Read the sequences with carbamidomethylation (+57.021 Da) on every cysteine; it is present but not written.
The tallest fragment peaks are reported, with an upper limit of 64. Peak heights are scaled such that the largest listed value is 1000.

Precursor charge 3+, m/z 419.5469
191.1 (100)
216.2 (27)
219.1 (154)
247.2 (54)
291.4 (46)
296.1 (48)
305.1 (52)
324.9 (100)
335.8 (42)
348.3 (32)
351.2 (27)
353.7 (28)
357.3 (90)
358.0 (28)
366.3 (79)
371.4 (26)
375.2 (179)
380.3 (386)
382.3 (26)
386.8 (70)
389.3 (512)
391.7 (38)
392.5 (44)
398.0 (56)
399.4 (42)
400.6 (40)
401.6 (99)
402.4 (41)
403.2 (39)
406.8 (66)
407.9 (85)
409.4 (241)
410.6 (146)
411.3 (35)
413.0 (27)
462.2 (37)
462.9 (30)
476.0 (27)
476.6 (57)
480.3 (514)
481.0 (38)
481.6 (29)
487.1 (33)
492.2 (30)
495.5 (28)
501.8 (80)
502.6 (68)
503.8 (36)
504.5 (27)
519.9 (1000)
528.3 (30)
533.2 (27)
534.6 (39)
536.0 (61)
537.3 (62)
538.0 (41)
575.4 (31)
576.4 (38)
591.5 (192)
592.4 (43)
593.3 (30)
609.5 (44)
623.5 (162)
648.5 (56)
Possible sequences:
1) AFSRM(ox)PAAFSR | secure, 99%
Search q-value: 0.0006 | Order not shown by the fragments: A1-F2, S3-M5, P6-A7, F9-R11
Peak assignments: y3 +FSR (409.4), y4 +A (480.3), y6 +PA (648.5), y6(2+) (324.9), y9(2+) +SRM(ox) (519.9), b2 +AF (219.1), b5 +SRM(ox) (609.5), b7(2+) +PA (389.3), b7-18(2+) (380.3), a2 (191.1)

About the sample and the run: Bacteroid proteomes of near isogenic Rhizobium leguminosarum strains were compared between pea nodules (bv. viciae A34) and common bean nodules (bv. phaseoli 4292). Absolute protein abundance was measured with a Hi3 spike-in standard, using three biological replicates each run three times. Recorded for this sample: material: root nodule bacteroids. Protease used: trypsin. Instrument: LTQ Orbitrap; fragmentation: CID. Fragment tolerance: 0.5 m/z.